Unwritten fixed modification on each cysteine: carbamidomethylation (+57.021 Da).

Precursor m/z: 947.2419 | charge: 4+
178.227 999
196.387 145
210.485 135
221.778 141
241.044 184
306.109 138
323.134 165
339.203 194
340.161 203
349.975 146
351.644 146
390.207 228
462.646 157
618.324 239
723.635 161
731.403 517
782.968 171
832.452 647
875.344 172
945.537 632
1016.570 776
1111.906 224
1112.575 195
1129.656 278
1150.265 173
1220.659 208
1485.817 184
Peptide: NPQLCYQDTILWKDIFHKNNQLALTLIDTNR 90%
Modified residues: only the fixed ones | Error: +0.7 ppm | Share of listed intensity explained: 57% | Bonds covered: 10 of 30 | Observed mass: 3784.938 Da | Stretches of unproven order: N1-Q3, C5-L11, W12-Q21, I27-D28, T29-R31
Matched peaks:
| m/z | ion |
|---|---|
| 323.134 | b3-NH3 |
| 339.203 | internal-PQL |
| 340.161 | b3 |
| 390.207 | y3 |
| 618.324 | y5 |
| 731.403 | y6 |
| 832.452 | y7 |
| 945.537 | y8 |
| 1016.570 | y9 |
| 1111.906 | y27+++ |
| 1129.656 | y10 |
| 1220.659 | y20++ |

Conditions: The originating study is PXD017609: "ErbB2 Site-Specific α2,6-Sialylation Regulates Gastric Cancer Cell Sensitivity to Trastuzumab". Sample species: Homo sapiens. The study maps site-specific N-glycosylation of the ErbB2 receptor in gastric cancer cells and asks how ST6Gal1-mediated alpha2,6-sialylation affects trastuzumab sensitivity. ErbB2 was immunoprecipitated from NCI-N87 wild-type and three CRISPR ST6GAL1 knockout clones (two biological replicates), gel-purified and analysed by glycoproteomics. Sample details: material: ErbB2 immunoprecipitate, gel band. Digestion: trypsin. Instrument: Orbitrap Fusion; fragmentation: HCD.